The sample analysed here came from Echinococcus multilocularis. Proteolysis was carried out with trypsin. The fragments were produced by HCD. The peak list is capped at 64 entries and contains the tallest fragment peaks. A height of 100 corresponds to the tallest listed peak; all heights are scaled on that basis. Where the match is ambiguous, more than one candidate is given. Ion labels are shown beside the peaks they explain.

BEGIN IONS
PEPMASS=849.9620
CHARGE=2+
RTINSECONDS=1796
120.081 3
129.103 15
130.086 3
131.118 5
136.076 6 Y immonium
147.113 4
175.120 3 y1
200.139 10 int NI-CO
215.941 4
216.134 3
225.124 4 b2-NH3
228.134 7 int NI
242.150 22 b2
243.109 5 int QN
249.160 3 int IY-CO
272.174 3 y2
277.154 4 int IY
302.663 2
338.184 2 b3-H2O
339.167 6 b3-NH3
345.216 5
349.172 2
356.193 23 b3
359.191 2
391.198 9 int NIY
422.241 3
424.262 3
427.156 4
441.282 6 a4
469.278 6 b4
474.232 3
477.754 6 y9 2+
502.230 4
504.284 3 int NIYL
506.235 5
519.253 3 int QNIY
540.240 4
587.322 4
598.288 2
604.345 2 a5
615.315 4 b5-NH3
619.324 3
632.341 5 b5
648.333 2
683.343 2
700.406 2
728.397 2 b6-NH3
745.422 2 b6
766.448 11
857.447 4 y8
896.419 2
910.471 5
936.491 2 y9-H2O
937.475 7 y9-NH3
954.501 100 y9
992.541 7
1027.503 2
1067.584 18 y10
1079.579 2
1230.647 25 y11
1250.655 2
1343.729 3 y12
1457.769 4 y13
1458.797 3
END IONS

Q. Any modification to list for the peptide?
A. No, none to report.

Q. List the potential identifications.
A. LQNIYLPPTQASTPR
Certainty: high, 99%

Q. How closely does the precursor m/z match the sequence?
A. Using the theoretical m/z of 849.9623, one obtains an error of -0.4 ppm.

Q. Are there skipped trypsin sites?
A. None present.

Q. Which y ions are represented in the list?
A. y1, y2, y8, y9, y10, y11, y12 and y13.